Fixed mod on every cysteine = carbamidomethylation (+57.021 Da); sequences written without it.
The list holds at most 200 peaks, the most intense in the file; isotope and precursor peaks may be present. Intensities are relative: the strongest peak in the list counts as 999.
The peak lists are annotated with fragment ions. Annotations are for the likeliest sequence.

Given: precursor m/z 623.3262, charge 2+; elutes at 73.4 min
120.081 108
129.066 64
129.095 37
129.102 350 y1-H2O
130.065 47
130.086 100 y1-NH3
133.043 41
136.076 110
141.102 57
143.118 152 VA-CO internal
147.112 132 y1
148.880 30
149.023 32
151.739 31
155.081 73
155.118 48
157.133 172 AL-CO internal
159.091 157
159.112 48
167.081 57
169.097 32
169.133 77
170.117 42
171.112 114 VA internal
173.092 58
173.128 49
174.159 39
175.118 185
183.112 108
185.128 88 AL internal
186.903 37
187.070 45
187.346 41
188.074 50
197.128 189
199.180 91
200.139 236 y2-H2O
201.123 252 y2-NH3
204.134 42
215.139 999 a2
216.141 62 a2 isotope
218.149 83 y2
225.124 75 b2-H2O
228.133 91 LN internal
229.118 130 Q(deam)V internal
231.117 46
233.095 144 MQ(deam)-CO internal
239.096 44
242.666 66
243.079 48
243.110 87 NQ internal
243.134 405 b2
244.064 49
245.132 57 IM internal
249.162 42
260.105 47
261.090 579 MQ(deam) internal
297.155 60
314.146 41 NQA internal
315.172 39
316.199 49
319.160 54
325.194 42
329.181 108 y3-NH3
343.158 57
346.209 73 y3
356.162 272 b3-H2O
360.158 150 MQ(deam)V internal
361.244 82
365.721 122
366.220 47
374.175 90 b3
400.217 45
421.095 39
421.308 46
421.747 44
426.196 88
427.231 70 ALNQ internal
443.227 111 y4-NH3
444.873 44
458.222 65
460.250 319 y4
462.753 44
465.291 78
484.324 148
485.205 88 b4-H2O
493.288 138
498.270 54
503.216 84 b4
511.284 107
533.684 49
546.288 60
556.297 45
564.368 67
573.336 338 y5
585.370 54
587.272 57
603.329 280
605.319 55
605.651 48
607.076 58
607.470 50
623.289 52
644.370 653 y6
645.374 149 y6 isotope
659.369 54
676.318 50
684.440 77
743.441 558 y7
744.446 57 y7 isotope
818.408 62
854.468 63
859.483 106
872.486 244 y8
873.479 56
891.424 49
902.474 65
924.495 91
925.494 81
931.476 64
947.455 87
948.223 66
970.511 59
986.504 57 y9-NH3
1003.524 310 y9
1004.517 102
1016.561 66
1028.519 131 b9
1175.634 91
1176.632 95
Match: EIMQ(deam)VALNQAK, probability 99%
Elemental formula: C53H92N14O18S; Calculated monoisotopic mass: 1244.6435 Da; Precursor error: -4.5 ppm; Intensity explained: 57%; Bonds covered: 9 of 10; Observed mass: 1244.638 Da

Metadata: Peptides were generated by digestion with trypsin. Recorded with HCD fragmentation (instrument: Q Exactive).